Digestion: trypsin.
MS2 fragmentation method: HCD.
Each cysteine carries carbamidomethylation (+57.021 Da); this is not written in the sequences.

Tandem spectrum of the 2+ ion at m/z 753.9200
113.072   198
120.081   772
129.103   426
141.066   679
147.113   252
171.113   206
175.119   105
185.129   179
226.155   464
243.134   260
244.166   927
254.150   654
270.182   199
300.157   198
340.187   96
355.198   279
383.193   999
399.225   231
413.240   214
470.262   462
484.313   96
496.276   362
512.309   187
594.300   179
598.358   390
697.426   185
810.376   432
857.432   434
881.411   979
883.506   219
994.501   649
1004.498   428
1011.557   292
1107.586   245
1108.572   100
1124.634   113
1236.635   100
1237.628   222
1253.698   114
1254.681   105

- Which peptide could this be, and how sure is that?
  * (+43.01)-PIEIQWVKPEPK | 99%

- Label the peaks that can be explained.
  y1 147.113
y2 244.166
y4 470.262
y5 598.358
y6 697.426
y7 883.506
y8 1011.557
y10 1253.698
b1 141.066
b2 254.150
b3 383.193
b4 496.276
y1-H2O 129.103
a1 113.072
a2 226.155
a3 355.198
IE internal 243.134

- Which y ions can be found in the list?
  y1, y2, y4, y5, y6, y7, y8 and y10.